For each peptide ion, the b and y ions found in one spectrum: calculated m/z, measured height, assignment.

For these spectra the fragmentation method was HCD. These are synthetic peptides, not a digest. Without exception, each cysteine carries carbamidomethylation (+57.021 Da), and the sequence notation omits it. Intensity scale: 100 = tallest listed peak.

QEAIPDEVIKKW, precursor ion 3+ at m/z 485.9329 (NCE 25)
205.0972 = 6 [y1] / 258.1085 = 2 [b2] / 287.6892 = 1 [y4++] /
329.1456 = 1 [b3] / 333.1921 = 3 [y2] / 337.2234 = 2 [y5++] /
401.7447 = 6 [y6++] / 442.2296 = 2 [b4] / 459.2582 = 1 [y7++] /
461.2871 = 2 [y3] / 507.7846 = 100 [y8++] / 564.3266 = 5 [y9++] /
574.3712 = 6 [y4] / 599.8452 = 9 [y10++] / 626.3508 = 2 [b11++] /
654.3093 = 1 [b6] / 664.3665 = 2 [y11++] / 673.4396 = 3 [y5] /
783.3519 = 1 [b7] / 802.4822 = 3 [y6] / 882.4203 = 1 [b8] /
917.5091 = 2 [y7] / 1014.5618 = 3 [y8]

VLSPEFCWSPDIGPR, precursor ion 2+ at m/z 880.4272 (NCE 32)
175.1190 = 8 [y1] / 213.1598 = 39 [b2] / 272.1717 = 5 [y2] /
300.1918 = 13 [b3] / 329.1932 = 31 [y3] / 442.2773 = 85 [y4] /
526.2871 = 3 [b5] / 557.3042 = 5 [y5] / 617.7873 = 3 [y10++] /
654.3569 = 67 [y6] / 673.3555 = 3 [b6] / 730.8350 = 57 [y12++] /
741.3890 = 96 [y7] / 774.3510 = 16 [y13++] / 927.4683 = 100 [y8] /
1087.4989 = 97 [y9] / 1234.5674 = 87 [y10] / 1363.6100 = 31 [y11] /
1460.6627 = 61 [y12] / 1547.6947 = 23 [y13]

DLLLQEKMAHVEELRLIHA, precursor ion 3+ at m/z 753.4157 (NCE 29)
227.1139 = 41 [y2] / 229.1183 = 100 [b2] / 342.2024 = 83 [b3] /
455.2864 = 13 [b4] / 590.3132 = 24 [b10++] / 608.8435 = 17 [y10++] /
639.8474 = 10 [b11++] / 704.3687 = 10 [b12++] / 709.8823 = 21 [y12++] /
712.3876 = 10 [b6] / 773.9297 = 28 [y13++] / 838.4510 = 47 [y14++] /
902.4803 = 65 [y15++] / 903.4825 = 27 [b15++] / 959.0224 = 57 [y16++] /
960.0246 = 27 [b16++] / 980.5524 = 33 [y8] / 1015.5644 = 32 [y17++] /
1016.5666 = 48 [b17++] / 1079.6207 = 16 [y9]

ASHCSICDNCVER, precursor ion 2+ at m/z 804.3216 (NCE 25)
296.1353 = 17 [b3] / 456.1660 = 17 [b4] / 543.1980 = 15 [b5] /
656.2820 = 16 [b6] / 677.3035 = 16 [y5] / 725.2870 = 100 [y11++] /
768.8030 = 20 [y12++] / 952.3611 = 33 [y7] / 1152.4772 = 43 [y9] /
1312.5078 = 32 [y10]

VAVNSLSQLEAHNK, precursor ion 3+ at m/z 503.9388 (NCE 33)
147.1128 = 6 [y1] / 171.1128 = 100 [b2] / 261.1557 = 29 [y2] /
270.1812 = 6 [b3] / 356.1928 = 3 [y6++] / 398.2146 = 31 [y3] /
420.2221 = 2 [y7++] / 463.7382 = 19 [y8++] / 469.2518 = 40 [y4] /
471.2562 = 5 [b5] / 520.2802 = 13 [y9++] / 563.7962 = 24 [y10++] /
584.3402 = 1 [b6] / 598.2944 = 44 [y5] / 620.8177 = 47 [y11++] /
625.3304 = 2 [b12++] / 670.3519 = 35 [y12++] / 671.3723 = 3 [b7] /
705.8704 = 25 [y13++] / 711.3784 = 47 [y6] / 839.4370 = 21 [y7] /
926.4690 = 98 [y8] / 1039.5531 = 21 [y9] / 1126.5851 = 21 [y10] /
1240.6281 = 10 [y11]

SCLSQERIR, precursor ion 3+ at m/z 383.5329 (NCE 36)
175.1190 = 48 [y1] / 222.6557 = 22 [y3++] / 248.0699 = 18 [b2] /
287.1770 = 7 [y4++] / 288.2030 = 17 [y2] / 351.2063 = 12 [y5++] /
361.1540 = 2 [b3] / 394.7223 = 100 [y6++] / 444.3041 = 5 [y3] /
451.2643 = 96 [y7++] / 531.2797 = 19 [y8++] / 573.3467 = 4 [y4] /
701.4053 = 4 [y5] / 788.4373 = 12 [y6]

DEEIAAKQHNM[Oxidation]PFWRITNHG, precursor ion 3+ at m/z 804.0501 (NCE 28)
213.0982 = 25 [y2] / 245.0768 = 66 [b2] / 374.1194 = 100 [b3] /
443.2193 = 20 [b8++] / 487.2035 = 25 [b4] / 558.2406 = 13 [b5] /
564.2909 = 8 [y9++] / 568.7702 = 19 [b10++] / 629.2777 = 8 [b6] /
694.8300 = 10 [y11++] / 757.3727 = 8 [b7] / 763.3595 = 20 [y12++] /
827.3888 = 17 [y13++] / 891.4363 = 23 [y14++] / 926.9548 = 43 [y15++] /
962.4734 = 76 [y16++] / 1019.0154 = 22 [y17++] / 1083.5367 = 13 [y18++] /
1099.5260 = 34 [b18++] / 1127.5745 = 34 [y9]

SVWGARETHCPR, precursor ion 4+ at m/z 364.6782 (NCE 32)
175.1190 = 52 [y1] / 187.1077 = 11 [b2] / 272.1717 = 36 [y2] /
285.1343 = 11 [y4++] / 335.6581 = 3 [y5++] / 361.8419 = 6 [y9+++] /
432.2024 = 41 [y3] / 513.7485 = 10 [y8++] / 542.2593 = 100 [y9++] /
569.2613 = 13 [y4] / 635.2989 = 13 [y10++] / 670.3090 = 6 [y5] /
799.3516 = 8 [y6]

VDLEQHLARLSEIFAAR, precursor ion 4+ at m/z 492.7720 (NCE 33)
175.1190 = 14 [y1] / 215.1026 = 15 [b2] / 232.6344 = 2 [y4++] /
246.1561 = 4 [y2] / 289.1765 = 1 [y5++] / 317.1932 = 18 [y3] /
461.9334 = 16 [y12+++] / 464.2616 = 32 [y4] / 504.6196 = 2 [y13+++] /
531.8063 = 10 [y9++] / 547.6337 = 10 [y14+++] / 551.2983 = 1 [b14+++] /
567.3250 = 54 [y10++] / 577.3456 = 16 [y5] / 585.3284 = 33 [y15+++] /
588.3302 = 1 [b10++] / 623.6708 = 55 [y16+++] / 623.8669 = 72 [y11++] /
631.8462 = 3 [b11++] / 692.3964 = 100 [y12++] / 696.3675 = 6 [b12++] /
706.3882 = 8 [y6] / 756.4257 = 65 [y13++] / 793.4203 = 12 [y7] /
820.9470 = 66 [y14++] / 826.4437 = 4 [b14++] / 906.5043 = 6 [y8]

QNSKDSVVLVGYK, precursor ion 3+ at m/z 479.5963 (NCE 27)
147.1128 = 13 [y1] / 229.6215 = 1 [b4++] / 233.6366 = 3 [y4++] /
243.1088 = 3 [b2] / 287.1350 = 1 [b5++] / 290.1787 = 8 [y5++] /
310.1761 = 9 [y2] / 330.1408 = 1 [b3] / 330.6510 = 2 [b6++] /
339.7129 = 8 [y6++] / 367.1976 = 54 [y3] / 380.1852 = 5 [b7++] /
389.2471 = 1 [y7++] / 429.7194 = 6 [b8++] / 458.2358 = 1 [b4] /
466.2660 = 85 [y4] / 486.2614 = 3 [b9++] / 535.7957 = 1 [b10++] /
554.3240 = 2 [y10++] / 564.3064 = 1 [b11++] / 573.2627 = 2 [b5] /
579.3501 = 100 [y5] / 597.8401 = 9 [y11++] / 654.8615 = 11 [y12++] /
660.2947 = 5 [b6] / 678.4185 = 70 [y6] / 759.3632 = 16 [b7] /
777.4869 = 4 [y7] / 858.4316 = 6 [b8] / 864.5189 = 3 [y8] /
971.5156 = 2 [b9] / 979.5459 = 3 [y9]